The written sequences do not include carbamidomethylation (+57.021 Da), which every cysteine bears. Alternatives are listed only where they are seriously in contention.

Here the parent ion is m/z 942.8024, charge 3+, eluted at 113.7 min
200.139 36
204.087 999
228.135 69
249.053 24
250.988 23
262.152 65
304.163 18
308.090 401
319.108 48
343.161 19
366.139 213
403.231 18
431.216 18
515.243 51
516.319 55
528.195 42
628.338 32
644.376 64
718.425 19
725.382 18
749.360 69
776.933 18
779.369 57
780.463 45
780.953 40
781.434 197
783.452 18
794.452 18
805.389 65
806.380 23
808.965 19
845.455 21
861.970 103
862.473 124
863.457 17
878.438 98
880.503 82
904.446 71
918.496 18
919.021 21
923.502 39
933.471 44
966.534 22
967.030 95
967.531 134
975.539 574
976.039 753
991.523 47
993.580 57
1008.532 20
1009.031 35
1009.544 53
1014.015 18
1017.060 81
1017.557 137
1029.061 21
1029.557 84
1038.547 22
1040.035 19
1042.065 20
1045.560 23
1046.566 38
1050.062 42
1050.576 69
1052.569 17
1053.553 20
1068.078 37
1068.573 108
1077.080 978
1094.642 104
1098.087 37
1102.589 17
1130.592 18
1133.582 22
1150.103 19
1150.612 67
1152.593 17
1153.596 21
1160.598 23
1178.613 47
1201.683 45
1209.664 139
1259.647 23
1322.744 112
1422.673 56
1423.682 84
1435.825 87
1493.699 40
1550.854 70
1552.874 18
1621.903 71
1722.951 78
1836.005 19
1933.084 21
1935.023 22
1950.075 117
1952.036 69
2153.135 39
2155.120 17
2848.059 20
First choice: N[+876.3223]LTADLLDTLVHQLVER
Est. probability: 90%
Molecular formula: C119H200N26O52; Theoretical neutral mass: 2825.3805 Da; Error: +1.7 ppm; Matched intensity: 65%; Backbone bonds with an ion: 15 of 16; Protein: Secreted salivary gland peptide, putative (IscW_ISCW023621, B7QL35); Location: 265-281; Species: Ixodes scapularis; Neutral mass: 2825.385 Da; Stretches of unproven order: E16-R17
Labelled peaks:
304.163: y_2
403.231: y_3
516.319: y_4
644.376: y_5
781.434: y_6
880.503: y_7
993.580: y_8
1094.642: y_9
1209.664: y_10
1322.744: y_11
1435.825: y_12
718.425: y_12 2+
1550.854: y_13
1621.903: y_14
1722.951: y_15
861.970: y_15 2+
1836.005: y_16
228.135: b_2
515.243: b_5
628.338: b_6
862.473: y_7-H2O
863.457: y_7-NH3
1052.569: b_10-H2O
1053.553: b_10-NH3
1152.593: b_11-NH3
200.139: a_2
204.087: HexNAc
366.139: HexHexNAc
528.195: Hex2HexNAc
975.539: Y0 2+
1077.080: Y1 2+
1150.103: Y1+Fuc 2+
1178.613: Y2 2+
1259.647: Y3 2+
1950.075: Y0
2153.135: Y1
976.039: Y0 2+ M+1
1153.596: b_11-NH3 M+1

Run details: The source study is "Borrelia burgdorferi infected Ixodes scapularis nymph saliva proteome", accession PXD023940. Sample conditions: organism: Ixodes scapularis; material: saliva. The proteins underwent trypsin digestion. MS/MS acquired on Q Exactive.